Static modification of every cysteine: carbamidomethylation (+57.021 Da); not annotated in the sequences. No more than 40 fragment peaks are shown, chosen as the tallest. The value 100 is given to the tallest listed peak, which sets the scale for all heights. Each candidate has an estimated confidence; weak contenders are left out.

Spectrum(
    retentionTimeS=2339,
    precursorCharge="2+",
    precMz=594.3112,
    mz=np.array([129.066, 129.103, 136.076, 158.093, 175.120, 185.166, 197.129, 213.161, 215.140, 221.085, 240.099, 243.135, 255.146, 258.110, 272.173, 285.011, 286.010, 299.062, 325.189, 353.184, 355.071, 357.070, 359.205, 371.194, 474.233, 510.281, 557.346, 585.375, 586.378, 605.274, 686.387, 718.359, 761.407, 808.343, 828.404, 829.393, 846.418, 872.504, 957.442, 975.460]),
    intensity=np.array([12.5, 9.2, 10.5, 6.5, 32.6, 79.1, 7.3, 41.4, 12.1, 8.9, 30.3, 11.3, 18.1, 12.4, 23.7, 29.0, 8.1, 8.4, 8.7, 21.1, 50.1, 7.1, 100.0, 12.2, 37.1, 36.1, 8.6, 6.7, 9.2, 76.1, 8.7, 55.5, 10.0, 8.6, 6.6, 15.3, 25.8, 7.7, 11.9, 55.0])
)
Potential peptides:
#1 VLEQIMDSPR [99%]
Modifications: none; Calculated mass: 1186.6016 Da; Error: +5.2 ppm; Backbone bonds with an ion: 8 of 9; Protein: RPA-related protein RADX (RADX, Q6NSI4); Location: 49-58; Species: Homo sapiens
Ions assigned: y1-NH3 at 158.093, y1 at 175.120, a2 at 185.166, b2 at 213.161, internal LE-CO at 215.140, internal EQ-H2O at 240.099, internal LE at 243.135, y2-NH3 at 255.146, internal EQ at 258.110, y2 at 272.173, internal LEQ-H2O at 353.184, y3 at 359.205, internal LEQ at 371.194, y4 at 474.233, y5 at 605.274, y6 at 718.359, y7-H2O at 828.404, y7-NH3 at 829.393, y7 at 846.418, y8-H2O at 957.442, y8 at 975.460

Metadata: The biological material was derived from Homo sapiens. Protease used: trypsin. The method of fragmentation was HCD.